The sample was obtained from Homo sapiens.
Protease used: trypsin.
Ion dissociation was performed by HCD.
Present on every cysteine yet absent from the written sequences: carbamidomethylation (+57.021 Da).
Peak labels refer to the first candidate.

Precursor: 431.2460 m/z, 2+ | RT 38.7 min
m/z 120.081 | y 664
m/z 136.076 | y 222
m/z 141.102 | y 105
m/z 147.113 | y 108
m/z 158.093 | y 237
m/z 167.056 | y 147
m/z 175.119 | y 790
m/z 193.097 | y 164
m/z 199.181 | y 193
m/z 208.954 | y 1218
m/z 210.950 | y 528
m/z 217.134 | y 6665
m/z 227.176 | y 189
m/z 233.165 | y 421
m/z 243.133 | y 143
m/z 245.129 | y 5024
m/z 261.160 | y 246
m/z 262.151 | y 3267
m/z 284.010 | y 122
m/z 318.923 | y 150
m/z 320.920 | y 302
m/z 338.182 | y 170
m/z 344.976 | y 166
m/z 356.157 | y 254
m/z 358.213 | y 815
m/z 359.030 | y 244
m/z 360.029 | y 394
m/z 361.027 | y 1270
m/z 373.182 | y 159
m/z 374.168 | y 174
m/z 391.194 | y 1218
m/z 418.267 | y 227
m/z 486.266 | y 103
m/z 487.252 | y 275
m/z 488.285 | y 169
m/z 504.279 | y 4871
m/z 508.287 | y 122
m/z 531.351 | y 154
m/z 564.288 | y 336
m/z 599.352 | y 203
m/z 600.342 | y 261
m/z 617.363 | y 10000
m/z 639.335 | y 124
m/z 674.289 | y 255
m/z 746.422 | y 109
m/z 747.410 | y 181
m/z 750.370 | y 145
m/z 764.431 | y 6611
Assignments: 175.119 y_1 +R, 262.151 y_2 +S, 391.194 y_3 +E, 504.279 y_4 +L, 617.363 y_5 +I, 764.431 y_6 +F, 245.129 b_2 +PF, 358.213 b_3 +I, 600.342 b_5 +LE, 158.093 y_1-NH3, 373.182 y_3-H2O, 374.168 y_3-NH3, 486.266 y_4-H2O, 487.252 y_4-NH3, 599.352 y_5-H2O, 746.422 y_6-H2O, 747.410 y_6-NH3, 217.134 a_2, 199.181 internal IL-CO, 227.176 internal IL, 233.165 internal FI-CO, 243.133 internal LE, 261.160 internal FI, 120.081 imm. F
Putative peptide: PFILESR
Reliability: very strong
Elemental formula: C40H64N10O11
Calculated monoisotopic mass: 860.4756 Da
Share of listed intensity explained: 86%
Bonds covered: 6 of 6
Species: Homo sapiens
Measured neutral mass: 860.477 Da